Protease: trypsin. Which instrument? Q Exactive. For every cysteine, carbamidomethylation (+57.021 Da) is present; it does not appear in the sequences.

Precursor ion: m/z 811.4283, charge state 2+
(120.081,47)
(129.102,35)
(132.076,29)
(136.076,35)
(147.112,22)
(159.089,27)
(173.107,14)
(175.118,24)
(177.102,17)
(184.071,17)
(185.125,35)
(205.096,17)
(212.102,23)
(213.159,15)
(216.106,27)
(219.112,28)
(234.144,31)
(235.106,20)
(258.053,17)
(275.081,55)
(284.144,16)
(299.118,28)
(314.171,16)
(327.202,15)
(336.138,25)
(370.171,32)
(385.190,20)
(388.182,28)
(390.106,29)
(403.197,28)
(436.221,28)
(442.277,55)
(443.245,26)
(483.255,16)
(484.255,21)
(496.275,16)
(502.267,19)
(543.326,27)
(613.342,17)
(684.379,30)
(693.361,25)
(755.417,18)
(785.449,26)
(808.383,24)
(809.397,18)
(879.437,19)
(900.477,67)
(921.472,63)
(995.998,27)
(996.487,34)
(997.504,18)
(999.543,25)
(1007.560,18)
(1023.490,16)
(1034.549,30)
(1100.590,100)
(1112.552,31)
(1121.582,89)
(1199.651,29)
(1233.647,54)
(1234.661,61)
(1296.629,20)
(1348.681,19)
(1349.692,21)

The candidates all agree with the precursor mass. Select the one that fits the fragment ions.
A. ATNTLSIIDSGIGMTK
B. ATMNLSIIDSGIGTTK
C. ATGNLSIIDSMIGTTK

Best fit: A

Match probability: 99%
Fragment annotation:
- y1-18, 129.102
- y1, 147.112
- b4-18, 370.171
- b4, 388.182
- int IGMT, 403.197
- y4, 436.221
- b5-18, 483.255
- y7, 693.361
- y8, 808.383
- y9, 921.472
- y10, 1034.549
- y11, 1121.582
- y12, 1234.661
Another precursor seems to contribute: NCDPEGPLMLYVSK, 2+, precursor 811.88. Ions: y2 234.144, b2 275.081, b3 390.106, y4 496.275, y9 1007.560, y11 1233.647, y12 1348.681